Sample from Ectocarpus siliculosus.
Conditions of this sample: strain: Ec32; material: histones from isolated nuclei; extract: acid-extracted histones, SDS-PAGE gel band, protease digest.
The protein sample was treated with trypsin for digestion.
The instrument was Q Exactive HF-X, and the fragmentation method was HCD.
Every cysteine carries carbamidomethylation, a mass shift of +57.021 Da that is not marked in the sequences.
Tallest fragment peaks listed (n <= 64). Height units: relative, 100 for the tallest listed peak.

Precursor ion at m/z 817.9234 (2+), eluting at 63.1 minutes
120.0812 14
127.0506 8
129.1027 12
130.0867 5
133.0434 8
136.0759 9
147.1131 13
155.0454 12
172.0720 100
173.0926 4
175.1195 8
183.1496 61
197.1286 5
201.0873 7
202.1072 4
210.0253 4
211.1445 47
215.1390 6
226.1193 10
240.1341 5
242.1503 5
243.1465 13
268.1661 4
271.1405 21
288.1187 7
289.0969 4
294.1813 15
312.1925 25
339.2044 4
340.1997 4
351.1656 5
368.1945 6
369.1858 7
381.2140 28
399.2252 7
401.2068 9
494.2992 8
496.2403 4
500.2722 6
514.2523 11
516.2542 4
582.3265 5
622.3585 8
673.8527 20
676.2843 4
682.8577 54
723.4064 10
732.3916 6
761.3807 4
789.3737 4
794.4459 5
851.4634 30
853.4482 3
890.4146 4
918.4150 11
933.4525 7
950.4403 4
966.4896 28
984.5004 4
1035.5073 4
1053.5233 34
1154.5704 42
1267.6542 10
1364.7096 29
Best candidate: GNVPLTSN[Deamidated]GATGAISFK
Estimated probability: 0.99
Mods: deamidation on N8
Chemical formula: C71H115N19O25
Precursor error: +0.7 ppm
Intensity explained: 82%
Bond coverage: 14 of 16
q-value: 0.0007
Source protein: Adhesin domain-containing protein (Esi_0024_0144, D8LJ91)
Organism: Ectocarpus siliculosus
Residues the ladder does not order: G1-N2, G12-A13
Annotated peaks:
120.0812 14 imm. F
127.0506 8 unassigned
129.1027 12 y_1-H2O
130.0867 5 y_1-NH3
133.0434 8 unassigned
136.0759 9 unassigned
147.1131 13 y_1
155.0454 12 b_2-NH3
172.0720 100 b_2
173.0926 4 AT internal
175.1195 8 unassigned
183.1496 61 PL-CO internal
197.1286 5 VP internal
201.0873 7 unassigned
202.1072 4 unassigned
210.0253 4 unassigned
211.1445 47 PL internal
215.1390 6 LT internal
226.1193 10 unassigned
240.1341 5 unassigned
242.1503 5 GAI internal
243.1465 13 a_3
268.1661 4 unassigned
271.1405 21 b_3
288.1187 7 unassigned
289.0969 4 unassigned
294.1813 15 y_2
312.1925 25 PLT internal
339.2044 4 unassigned
340.1997 4 a_4
351.1656 5 b_4-NH3
368.1945 6 b_4
369.1858 7 unassigned
381.2140 28 y_3
399.2252 7 PLTS internal
401.2068 9 unassigned
494.2992 8 y_4
496.2403 4 unassigned
500.2722 6 unassigned
514.2523 11 PLTSN[Deamidated] internal
516.2542 4 unassigned
582.3265 5 b_6
622.3585 8 y_6
673.8527 20 y_14-H2O^2+
676.2843 4 unassigned
682.8577 54 y_14^2+
723.4064 10 y_7
732.3916 6 y_15^2+
761.3807 4 unassigned
789.3737 4 unassigned
794.4459 5 y_8
851.4634 30 y_9
853.4482 3 unassigned
890.4146 4 unassigned
918.4150 11 unassigned
933.4525 7 unassigned
950.4403 4 unassigned
966.4896 28 y_10
984.5004 4 unassigned
1035.5073 4 y_11-H2O
1053.5233 34 y_11
1154.5704 42 y_12
1267.6542 10 y_13
1364.7096 29 y_14